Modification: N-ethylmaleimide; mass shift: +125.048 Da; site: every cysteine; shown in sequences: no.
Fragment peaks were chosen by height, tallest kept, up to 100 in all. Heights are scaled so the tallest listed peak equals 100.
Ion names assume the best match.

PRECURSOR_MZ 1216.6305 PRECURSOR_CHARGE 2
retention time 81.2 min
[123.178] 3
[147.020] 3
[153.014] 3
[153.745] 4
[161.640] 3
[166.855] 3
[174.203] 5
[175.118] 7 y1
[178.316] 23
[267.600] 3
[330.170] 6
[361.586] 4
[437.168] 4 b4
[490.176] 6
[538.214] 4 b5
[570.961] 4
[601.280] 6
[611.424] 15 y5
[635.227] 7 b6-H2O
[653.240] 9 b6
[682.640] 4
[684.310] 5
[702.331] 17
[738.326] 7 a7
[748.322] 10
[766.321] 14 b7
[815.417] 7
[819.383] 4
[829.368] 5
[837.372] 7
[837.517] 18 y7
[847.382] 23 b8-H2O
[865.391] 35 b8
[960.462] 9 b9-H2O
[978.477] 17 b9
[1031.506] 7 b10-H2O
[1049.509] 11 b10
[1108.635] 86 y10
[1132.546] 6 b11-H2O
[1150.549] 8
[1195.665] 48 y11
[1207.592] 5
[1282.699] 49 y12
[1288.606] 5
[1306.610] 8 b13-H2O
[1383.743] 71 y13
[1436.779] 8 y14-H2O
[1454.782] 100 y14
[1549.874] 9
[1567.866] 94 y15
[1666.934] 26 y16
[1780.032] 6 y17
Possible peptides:
1. YTGDTDLVIATSSPSSPEPLLLR: 50%
2. YTGDTDIVIATSSPSSPEPLLLR: 50%

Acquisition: Species listed for the study: Yarrowia lipolytica and Rhodotorula toruloides. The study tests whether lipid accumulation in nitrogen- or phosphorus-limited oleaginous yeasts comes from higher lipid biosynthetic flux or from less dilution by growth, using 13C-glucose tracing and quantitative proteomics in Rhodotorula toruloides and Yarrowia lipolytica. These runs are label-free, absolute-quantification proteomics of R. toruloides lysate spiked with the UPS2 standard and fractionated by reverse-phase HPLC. Sample details: strain: IFO0880; material: cells; method: label-free data-dependent acquisition, Orbitrap Fusion Lumos. Protein digestion was performed with trypsin. The peptide ions were fragmented by HCD.